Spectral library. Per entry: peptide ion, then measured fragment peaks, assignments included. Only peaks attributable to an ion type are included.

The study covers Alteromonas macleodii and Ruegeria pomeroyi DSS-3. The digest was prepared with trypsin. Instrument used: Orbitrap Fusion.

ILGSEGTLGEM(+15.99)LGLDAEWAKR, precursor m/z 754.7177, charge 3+
159.092 16 imm. W
175.119 52 y1
199.180 100 a2
227.175 38 b2
284.196 12 b3
329.182 31 internal-GTLG
334.106 11 internal-GEM(+15.99)
374.252 13 y3
560.334 20 y4
746.370 22 y13++
760.412 31 y6
802.911 10 y14++
803.406 12 y14++ 13C
875.434 29 y7
881.936 16 y16++
986.490 18 y19-CH4SO++
988.520 17 y8
1018.492 23 y19++
1045.540 51 y9
1158.631 21 y10
1427.728 15 y13-CH4SO
1428.722 17 y13-CH4SO 13C
1491.732 17 y13
Reliability: 0.99

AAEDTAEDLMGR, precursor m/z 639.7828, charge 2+
155.081 10 internal-TA-H2O
158.092 12 y1-NH3
173.092 25 internal-TA
175.119 46 y1
199.071 15 internal-DT-H2O
201.087 31 internal-AE
217.081 17 internal-DT
227.066 21 internal-ED-H2O
232.140 41 y2
245.076 27 internal-ED
272.124 20 b3
316.113 24 internal-AED
363.180 35 y3
387.149 13 b4
417.161 9 internal-AEDT
476.265 64 y4
488.197 9 b5
591.291 68 y5
702.324 11 y6-H2O
720.333 88 y6
791.370 100 y7
892.419 88 y8
989.432 15 y9-H2O
1007.446 96 y9
1118.480 18 y10-H2O
1136.487 35 y10
Reliability: 0.99

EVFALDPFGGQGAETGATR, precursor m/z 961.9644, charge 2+
175.119 3 y1
185.128 2 internal-AL
191.118 5 internal-FA-CO
201.123 12 a2
211.107 3 b2-H2O
213.086 1 internal-DP
217.133 4 internal-PF-CO
219.112 13 internal-FA
229.118 19 b2
245.128 2 internal-PF
247.144 2 internal-VF
276.167 2 y2
300.155 5 internal-ALD
318.181 3 internal-VFA
330.180 2 y3-NH3
331.164 2 internal-TGAT
332.197 4 internal-FAL
358.175 20 b3-H2O
376.186 18 b3
404.225 4 y4
419.228 3 a4
429.213 11 b4-H2O
447.223 26 b4
487.226 2 internal-PFGGQ
505.272 9 y5
532.313 2 a5
542.294 1 b5-H2O
560.307 2 b5
576.273 2 y12++
624.801 15 y13++
634.314 3 y6
675.332 2 b6
682.316 1 y14++
682.814 1 y14++ 13C
705.351 2 y7
762.373 11 y8
873.404 1 y9-NH3
890.428 3 y9
947.452 8 y10
1004.473 18 y11
1151.543 7 y12
1230.585 3 y13-H2O
1231.575 5 y13-NH3
1248.595 100 y13
1345.609 2 y14-H2O
1346.610 3 y14-H2O 13C
1363.622 25 y14
1476.704 9 y15
1547.748 4 y16
Reliability: 0.99

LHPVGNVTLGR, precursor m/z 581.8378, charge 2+
158.092 2 y1-NH3
169.133 8 internal-PV-CO
175.119 10 y1
197.128 3 internal-PV
223.155 21 a2
232.140 2 y2
251.150 66 b2
271.139 2 internal-VGN
345.222 2 y3
368.193 3 internal-PVGN
446.273 3 y4
456.766 5 y9++
467.262 3 internal-PVGNV
516.291 3 y10-H2O++
525.297 3 y10++
545.339 2 y5
659.383 2 y6
716.405 13 y7
815.472 7 y8
894.515 3 y9-H2O
895.507 5 y9-NH3
912.525 100 y9
Reliability: 0.99

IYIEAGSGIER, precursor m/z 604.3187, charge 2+
158.092 1 y1-NH3
175.119 15 y1
201.087 2 internal-EA
215.139 11 internal-IE-CO
243.134 15 internal-IE
249.159 100 a2
277.154 68 b2
287.135 3 y2-NH3
304.161 3 y2
314.171 6 internal-IEA
390.238 5 b3
406.197 5 internal-YIE
417.249 1 y3
457.240 1 y4-NH3
474.267 6 y4
477.234 3 internal-YIEA
519.280 2 b4
561.298 7 y5
600.311 1 y6-H2O
601.293 2 y6-NH3
618.319 39 y6
671.348 1 y7-H2O
672.334 2 y7-NH3
689.356 65 y7
800.388 9 y8-H2O
818.399 76 y8
913.471 2 y9-H2O
931.483 77 y9
1094.545 15 y10
Reliability: 0.99